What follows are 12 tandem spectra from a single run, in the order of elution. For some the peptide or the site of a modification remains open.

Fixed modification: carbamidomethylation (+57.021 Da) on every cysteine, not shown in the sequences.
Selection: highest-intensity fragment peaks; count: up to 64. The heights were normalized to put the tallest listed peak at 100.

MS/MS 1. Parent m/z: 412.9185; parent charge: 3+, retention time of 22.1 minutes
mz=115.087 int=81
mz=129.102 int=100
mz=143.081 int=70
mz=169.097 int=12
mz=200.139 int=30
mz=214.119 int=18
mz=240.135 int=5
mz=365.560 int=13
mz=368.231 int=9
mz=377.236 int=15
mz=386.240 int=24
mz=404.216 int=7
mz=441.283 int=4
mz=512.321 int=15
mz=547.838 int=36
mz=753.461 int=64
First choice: AAAAAKPAAKPAAK (0.90)
Calculated monoisotopic mass: 1235.7350 Da
Backbone bonds with an ion: 5 of 13
From protein: Transcriptional regulatory protein AlgP (algP, Q88RD8)
Taxon: Pseudomonas putida
Precursor neutral mass: 1235.734 Da
Peak labels: 386.240 y4, 753.461 y8, 377.236 y8^2, 441.283 y9^2 +K, 512.321 y11^2 +AA, 547.838 y12^2 +A, 365.560 y12^3, 143.081 b2 +AA, 214.119 b3 +A, 129.102 y1-18, 200.139 y2-18, 368.231 y4-18, 115.087 a2, 169.097 internal PA, 240.135 internal PAA

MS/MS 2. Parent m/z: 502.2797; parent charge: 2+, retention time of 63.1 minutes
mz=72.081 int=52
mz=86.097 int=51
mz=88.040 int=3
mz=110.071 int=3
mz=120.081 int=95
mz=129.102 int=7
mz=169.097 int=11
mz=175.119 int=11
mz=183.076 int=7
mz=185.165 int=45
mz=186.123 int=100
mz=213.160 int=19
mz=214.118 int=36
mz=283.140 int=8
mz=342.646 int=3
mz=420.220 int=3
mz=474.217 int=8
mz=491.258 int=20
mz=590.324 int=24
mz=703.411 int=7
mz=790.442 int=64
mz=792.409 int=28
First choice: NVSLVAGSTR (0.90); else NVSLINSTR (0.10)
More than one sequence is compatible with the scan.
Calculated monoisotopic mass: 1002.5458 Da
Backbone bonds with an ion: 6 of 9
From protein: Bifunctional ligase/repressor BirA (birA, Q88QQ1)
Taxon: Pseudomonas putida
Precursor neutral mass: 1002.545 Da
Peak labels, taking the likeliest candidate: 175.119 y1 +R, 420.220 y4 +GST, 491.258 y5 +A, 590.324 y6 +V, 703.411 y7 +L, 790.442 y8 +S, 214.118 b2 +NV, 283.140 b3-18, 186.123 a2, 185.165 internal LV-28, 213.160 internal LV, 72.081 imm. V, 86.097 imm. L/I

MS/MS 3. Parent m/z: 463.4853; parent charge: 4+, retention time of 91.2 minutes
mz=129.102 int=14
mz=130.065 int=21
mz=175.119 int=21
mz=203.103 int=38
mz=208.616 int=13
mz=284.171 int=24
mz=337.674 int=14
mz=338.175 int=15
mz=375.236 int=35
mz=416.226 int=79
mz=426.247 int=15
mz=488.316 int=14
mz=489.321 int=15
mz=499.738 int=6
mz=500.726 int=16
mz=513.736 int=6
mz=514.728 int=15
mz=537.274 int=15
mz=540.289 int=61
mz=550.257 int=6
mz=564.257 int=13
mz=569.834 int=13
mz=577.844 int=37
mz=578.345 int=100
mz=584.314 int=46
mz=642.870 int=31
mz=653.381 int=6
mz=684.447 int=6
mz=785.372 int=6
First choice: TPEDQRDWVAINAAHK (0.90)
Calculated monoisotopic mass: 1849.9071 Da
Backbone bonds with an ion: 6 of 15
From protein: Glutathione S-transferase reducing arsenate to arsenite (gstB, Q88LN5)
Taxon: Pseudomonas putida
Precursor neutral mass: 1849.912 Da
Peak labels: 284.171 y2 +HK, 426.247 y4 +AA, 540.289 y5 +N, 653.381 y6 +I, 514.728 b8^2, 564.257 b9^2 +V, 129.102 y1-18

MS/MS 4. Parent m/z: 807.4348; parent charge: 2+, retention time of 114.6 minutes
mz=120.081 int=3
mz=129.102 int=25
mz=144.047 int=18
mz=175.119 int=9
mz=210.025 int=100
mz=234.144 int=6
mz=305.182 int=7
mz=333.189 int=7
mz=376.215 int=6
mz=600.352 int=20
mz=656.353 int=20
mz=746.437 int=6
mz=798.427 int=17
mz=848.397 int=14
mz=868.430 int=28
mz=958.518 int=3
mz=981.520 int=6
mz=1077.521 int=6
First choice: AREWLPDIKEAASK (0.90)
Calculated monoisotopic mass: 1612.8573 Da
Backbone bonds with an ion: 6 of 13
From protein: methylmalonate-semialdehyde dehydrogenase (CoA acylating) (mmsA-II, Q88E01)
Taxon: Pseudomonas putida
Precursor neutral mass: 1612.855 Da
Peak labels: 234.144 y2 +SK, 305.182 y3 +A, 376.215 y4 +A, 746.437 y7 +IKE, 958.518 y9 +PD, 656.353 b5, 868.430 b7 +PD, 981.520 b8 +I, 129.102 y1-18, 798.427 prec-18^2

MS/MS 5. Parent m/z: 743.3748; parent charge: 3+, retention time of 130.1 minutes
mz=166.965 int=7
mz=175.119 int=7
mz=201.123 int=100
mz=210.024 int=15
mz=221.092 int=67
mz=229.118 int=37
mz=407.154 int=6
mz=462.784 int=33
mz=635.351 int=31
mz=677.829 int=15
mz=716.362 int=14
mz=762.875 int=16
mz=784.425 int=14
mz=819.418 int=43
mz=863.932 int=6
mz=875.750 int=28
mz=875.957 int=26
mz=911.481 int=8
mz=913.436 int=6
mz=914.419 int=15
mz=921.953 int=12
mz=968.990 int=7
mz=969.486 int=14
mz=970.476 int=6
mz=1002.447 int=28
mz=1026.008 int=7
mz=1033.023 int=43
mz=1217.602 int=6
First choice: YGADALLAVHAQEADGKWQGK (0.90)
Calculated monoisotopic mass: 2227.1022 Da
Backbone bonds with an ion: 9 of 20
From protein: DUF2066 domain-containing protein (PP_1666, Q88MA8)
Taxon: Pseudomonas putida
Precursor neutral mass: 2227.103 Da
Peak labels: 1217.602 y11, 677.829 y12^2 +H, 762.875 y14^2 +AV, 819.418 y15^2 +L, 875.957 y16^2 +L, 911.481 y17^2 +A, 968.990 y18^2 +D, 1033.023 y20^2 +GA, 221.092 b2 +YG, 407.154 b4 +AD, 969.486 y18^2 iso1

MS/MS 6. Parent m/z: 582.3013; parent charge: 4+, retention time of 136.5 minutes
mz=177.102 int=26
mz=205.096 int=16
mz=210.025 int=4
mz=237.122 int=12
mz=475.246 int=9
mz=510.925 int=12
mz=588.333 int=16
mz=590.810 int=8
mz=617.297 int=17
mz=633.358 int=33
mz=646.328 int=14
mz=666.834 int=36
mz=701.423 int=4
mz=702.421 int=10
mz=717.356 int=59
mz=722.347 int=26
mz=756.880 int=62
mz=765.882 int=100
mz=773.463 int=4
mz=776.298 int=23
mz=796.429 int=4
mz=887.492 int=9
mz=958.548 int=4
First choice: DKLIYYPTVTREPFENQGR (0.90)
Calculated monoisotopic mass: 2325.1753 Da
Backbone bonds with an ion: 5 of 18
From protein: Ferredoxin--NADP reductase (fpr-I, Q88MD5)
Taxon: Pseudomonas putida
Precursor neutral mass: 2325.176 Da
Peak labels: 617.297 y10^2, 666.834 y11^2 +V, 717.356 y12^2 +T, 765.882 y13^2 +P, 510.925 y13^3, 633.358 b5, 756.880 y13-18^2

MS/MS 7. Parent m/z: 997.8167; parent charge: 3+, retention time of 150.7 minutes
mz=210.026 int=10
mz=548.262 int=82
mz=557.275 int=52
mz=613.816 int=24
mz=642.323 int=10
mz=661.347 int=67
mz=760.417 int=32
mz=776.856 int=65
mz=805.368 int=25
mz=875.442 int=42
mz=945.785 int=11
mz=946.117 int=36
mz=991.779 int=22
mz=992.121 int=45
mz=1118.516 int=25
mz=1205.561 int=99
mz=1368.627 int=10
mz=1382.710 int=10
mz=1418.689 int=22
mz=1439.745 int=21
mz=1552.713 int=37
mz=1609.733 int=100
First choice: GVPVEKMEHVYLGPSYSNEDVIAACAR (0.90)
Calculated monoisotopic mass: 2990.4266 Da
Backbone bonds with an ion: 9 of 26
From protein: Carbamoyltransferase (PP_4944, Q88D83)
Taxon: Pseudomonas putida
Precursor neutral mass: 2990.428 Da
Peak labels: 548.262 y5, 661.347 y6 +I, 760.417 y7 +V, 875.442 y8 +D, 1205.561 y11 +SNE, 1368.627 y12 +Y, 1552.713 y14 +PS, 776.856 y14^2, 1609.733 y15 +G, 805.368 y15^2, 945.785 y25^3, 1382.710 b12, 1439.745 b13 +G, 946.117 y25^3 iso1

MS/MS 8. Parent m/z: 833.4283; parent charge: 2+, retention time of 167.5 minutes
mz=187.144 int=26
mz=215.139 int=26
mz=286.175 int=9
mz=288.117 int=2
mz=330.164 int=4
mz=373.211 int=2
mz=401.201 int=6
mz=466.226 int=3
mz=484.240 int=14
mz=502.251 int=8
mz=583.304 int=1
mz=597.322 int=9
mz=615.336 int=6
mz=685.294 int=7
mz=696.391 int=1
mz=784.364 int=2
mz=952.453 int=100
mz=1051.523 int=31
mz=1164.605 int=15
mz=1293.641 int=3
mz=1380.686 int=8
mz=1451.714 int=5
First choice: TLASEIVPAVCGSSFK (0.99)
Calculated monoisotopic mass: 1664.8444 Da
Backbone bonds with an ion: 8 of 15
From protein: Elongation factor G 1 (fusA, Q88QN8)
Taxon: Pseudomonas putida
Precursor neutral mass: 1664.842 Da
Peak labels: 685.294 y6, 784.364 y7 +V, 952.453 y9 +PA, 1051.523 y10 +V, 1164.605 y11 +I, 1293.641 y12 +E, 1380.686 y13 +S, 1451.714 y14 +A, 215.139 b2 +TL, 286.175 b3 +A, 373.211 b4 +S, 502.251 b5 +E, 615.336 b6 +I, 484.240 b5-18, 597.322 b6-18, 696.391 b7-18, 187.144 a2, 288.117 internal ASE, 330.164 internal SEI, 401.201 internal LASE

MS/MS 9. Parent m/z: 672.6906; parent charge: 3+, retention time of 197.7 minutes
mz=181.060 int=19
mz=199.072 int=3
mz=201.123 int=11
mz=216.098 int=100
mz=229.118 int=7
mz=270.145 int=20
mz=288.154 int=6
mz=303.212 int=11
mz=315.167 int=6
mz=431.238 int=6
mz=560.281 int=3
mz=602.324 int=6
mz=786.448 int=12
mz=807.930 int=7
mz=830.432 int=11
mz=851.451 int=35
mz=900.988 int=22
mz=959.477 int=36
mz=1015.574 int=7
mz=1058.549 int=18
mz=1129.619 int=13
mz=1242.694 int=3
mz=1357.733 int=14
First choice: SQVSGSIDLNLEELIDRK (0.90)
Calculated monoisotopic mass: 2015.0535 Da
Backbone bonds with an ion: 8 of 17
From protein: 3-oxoacyl-[acyl-carrier-protein] synthase 1 (fabB, Q88FC3)
Taxon: Pseudomonas putida
Precursor neutral mass: 2015.050 Da
Peak labels: 303.212 y2 +RK, 1015.574 y8, 1129.619 y9 +N, 1242.694 y10 +L, 1357.733 y11 +D, 807.930 y14^2 +GSI, 851.451 y15^2 +S, 900.988 y16^2 +V, 216.098 b2 +SQ, 315.167 b3 +V, 199.072 b2-17, 201.123 internal SI, 229.118 internal ID

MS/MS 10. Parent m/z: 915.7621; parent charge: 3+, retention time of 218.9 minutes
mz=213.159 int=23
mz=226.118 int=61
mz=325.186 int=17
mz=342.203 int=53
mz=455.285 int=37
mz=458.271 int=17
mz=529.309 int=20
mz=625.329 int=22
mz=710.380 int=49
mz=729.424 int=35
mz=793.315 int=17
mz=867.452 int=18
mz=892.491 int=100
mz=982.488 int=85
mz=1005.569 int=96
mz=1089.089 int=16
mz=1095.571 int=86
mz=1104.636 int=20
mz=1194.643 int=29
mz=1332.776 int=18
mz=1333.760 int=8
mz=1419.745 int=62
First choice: GPMQDTYPEGSYPQVIDELTYSVR (0.90)
Calculated monoisotopic mass: 2744.2640 Da
Backbone bonds with an ion: 7 of 23
From protein: Gluconate 2-dehydrogenase flavoprotein subunit (PP_3383, Q88HH5)
Taxon: Pseudomonas putida
Precursor neutral mass: 2744.264 Da
Peak labels: 625.329 y5, 867.452 y7 +EL, 982.488 y8 +D, 1095.571 y9 +I, 1194.643 y10 +V, 1419.745 y12 +PQ, 710.380 y12^2, 793.315 b7, 213.159 internal VI, 226.118 internal PQ, 325.186 internal PQV

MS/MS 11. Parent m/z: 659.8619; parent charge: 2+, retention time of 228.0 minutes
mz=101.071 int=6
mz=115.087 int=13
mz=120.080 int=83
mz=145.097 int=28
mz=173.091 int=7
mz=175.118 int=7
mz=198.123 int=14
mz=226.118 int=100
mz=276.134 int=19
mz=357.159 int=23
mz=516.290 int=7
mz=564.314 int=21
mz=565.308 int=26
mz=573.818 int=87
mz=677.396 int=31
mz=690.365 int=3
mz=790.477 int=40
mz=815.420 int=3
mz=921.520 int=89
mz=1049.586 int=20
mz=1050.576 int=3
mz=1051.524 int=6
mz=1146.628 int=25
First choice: TAPQMLIELFR (0.99)
Calculated monoisotopic mass: 1317.7115 Da
Backbone bonds with an ion: 7 of 10
From protein: Transcription termination/antitermination protein NusA (nusA, Q88DV6)
Taxon: Pseudomonas putida
Precursor neutral mass: 1317.709 Da
Peak labels: 175.118 y1 +R, 564.314 y4 +ELF, 677.396 y5 +I, 790.477 y6 +L, 921.520 y7 +M, 1049.586 y8 +Q, 1146.628 y9 +P, 573.818 y9^2, 173.091 b2 +TA, 516.290 y8-18^2, 565.308 y9-17^2, 145.097 a2, 198.123 internal PQ-28, 226.118 internal PQ, 357.159 internal PQM, 101.071 imm. Q, 120.080 imm. F

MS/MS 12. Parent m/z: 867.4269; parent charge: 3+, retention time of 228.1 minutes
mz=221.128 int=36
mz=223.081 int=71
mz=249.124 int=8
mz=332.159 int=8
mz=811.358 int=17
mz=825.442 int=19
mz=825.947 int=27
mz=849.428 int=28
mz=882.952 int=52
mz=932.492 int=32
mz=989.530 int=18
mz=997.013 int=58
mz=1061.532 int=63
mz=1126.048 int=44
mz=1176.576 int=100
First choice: FTTEEEVDYAAQKVCEAVNKLR (0.70); else FTTEEEVDYAAQEVCKAVNKLR (0.15)
More than one sequence is compatible with the scan.
Precursor neutral mass: 2599.259 Da
Peak labels, taking the likeliest candidate: 989.530 y8, 825.442 y14^2, 882.952 y15^2 +D, 932.492 y16^2 +V, 997.013 y17^2 +E, 1061.532 y18^2 +E, 1126.048 y19^2 +E, 1176.576 y20^2 +T, 249.124 b2 +FT, 332.159 b3-18, 221.128 a2, 825.947 y14^2 iso1

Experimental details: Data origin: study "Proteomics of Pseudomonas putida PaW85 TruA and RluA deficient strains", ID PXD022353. This one is from Pseudomonas putida KT2440. Sample conditions: strain: PaW85 (KT2440 isogenic); material: whole cells; genotype: rluA deletion; medium: M9 glucose + casamino acids; time: mid-log phase. Digestion was done with trypsin. Which instrument? LTQ Orbitrap XL.